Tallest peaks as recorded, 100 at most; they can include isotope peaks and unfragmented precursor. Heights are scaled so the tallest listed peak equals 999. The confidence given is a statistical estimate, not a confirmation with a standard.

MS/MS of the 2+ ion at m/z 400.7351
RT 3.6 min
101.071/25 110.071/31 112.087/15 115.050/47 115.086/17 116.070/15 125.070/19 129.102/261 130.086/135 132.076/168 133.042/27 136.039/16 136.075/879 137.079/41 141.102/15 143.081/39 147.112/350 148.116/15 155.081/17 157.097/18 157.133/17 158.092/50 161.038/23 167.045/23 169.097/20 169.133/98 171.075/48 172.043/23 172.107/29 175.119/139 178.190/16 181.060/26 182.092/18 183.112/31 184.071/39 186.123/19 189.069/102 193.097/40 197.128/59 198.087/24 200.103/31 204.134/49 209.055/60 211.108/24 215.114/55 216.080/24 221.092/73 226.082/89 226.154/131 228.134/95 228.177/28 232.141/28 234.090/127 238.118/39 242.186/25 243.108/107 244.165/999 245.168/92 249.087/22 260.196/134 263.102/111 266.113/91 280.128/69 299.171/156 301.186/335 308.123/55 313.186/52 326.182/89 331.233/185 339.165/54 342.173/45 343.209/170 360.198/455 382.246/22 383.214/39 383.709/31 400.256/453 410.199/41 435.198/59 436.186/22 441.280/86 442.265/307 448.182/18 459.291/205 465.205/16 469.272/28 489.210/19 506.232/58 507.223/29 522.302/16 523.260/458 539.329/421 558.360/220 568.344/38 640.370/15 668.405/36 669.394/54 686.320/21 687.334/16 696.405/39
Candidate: NQVQALK
Est. probability: 99%
Elemental formula: C34H61N11O11 | Precursor error: +0.6 ppm | Intensity explained: 30% | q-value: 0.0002 | Observed mass: 799.456 Da
Ions assigned:
* 101.071 = imm(Q)
* 129.102 = y1-18
* 130.086 = y1-17
* 147.112 = y1
* 148.116 = y1 iso1
* 215.114 = a2
* 226.082 = b2-17
* 242.186 = y2-18
* 243.108 = b2
* 260.196 = y2
* 299.171 = internal VQA
* 313.186 = internal QAL
* 331.233 = y3
* 342.173 = b3
* 441.280 = y4-18
* 442.265 = y4-17
* 459.291 = y4
* 523.260 = b5-18
* 558.360 = y5
* 669.394 = y6-17

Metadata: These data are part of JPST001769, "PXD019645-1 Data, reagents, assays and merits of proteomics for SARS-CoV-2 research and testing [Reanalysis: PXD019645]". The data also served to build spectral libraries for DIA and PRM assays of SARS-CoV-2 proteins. Protease used: trypsin. Run on Orbitrap Fusion Lumos.